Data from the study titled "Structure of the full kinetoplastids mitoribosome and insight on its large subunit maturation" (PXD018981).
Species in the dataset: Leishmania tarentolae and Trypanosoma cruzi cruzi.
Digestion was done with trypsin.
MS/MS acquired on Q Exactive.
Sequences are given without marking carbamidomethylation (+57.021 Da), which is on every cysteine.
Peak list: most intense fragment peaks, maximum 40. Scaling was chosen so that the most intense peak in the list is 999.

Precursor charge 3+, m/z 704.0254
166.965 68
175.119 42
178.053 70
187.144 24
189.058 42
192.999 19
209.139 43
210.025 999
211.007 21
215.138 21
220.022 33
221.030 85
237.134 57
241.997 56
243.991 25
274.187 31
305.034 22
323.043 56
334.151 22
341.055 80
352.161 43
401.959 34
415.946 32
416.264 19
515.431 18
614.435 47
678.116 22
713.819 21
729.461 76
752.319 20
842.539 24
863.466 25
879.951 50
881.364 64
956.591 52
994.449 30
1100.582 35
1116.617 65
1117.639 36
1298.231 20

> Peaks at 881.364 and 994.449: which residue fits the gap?
Spacing 113.085 -> leucine or isoleucine (L/I), residue mass 113.084.

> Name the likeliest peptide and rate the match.
1. HVDPSTN[Deamidated]ELCNLDLVKVR: very likely

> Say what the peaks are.
175.119  y1
209.139  a2
237.134  b2
274.187  y2
334.151  b3-H2O
352.161  b3
614.435  y5
729.461  y6
752.319  b7
842.539  y7
879.951  y15(2+)
881.364  b8
956.591  y8
994.449  b9
1116.617  y9

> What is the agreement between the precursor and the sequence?
m/z (calc) = 704.0248; error = +0.9 ppm.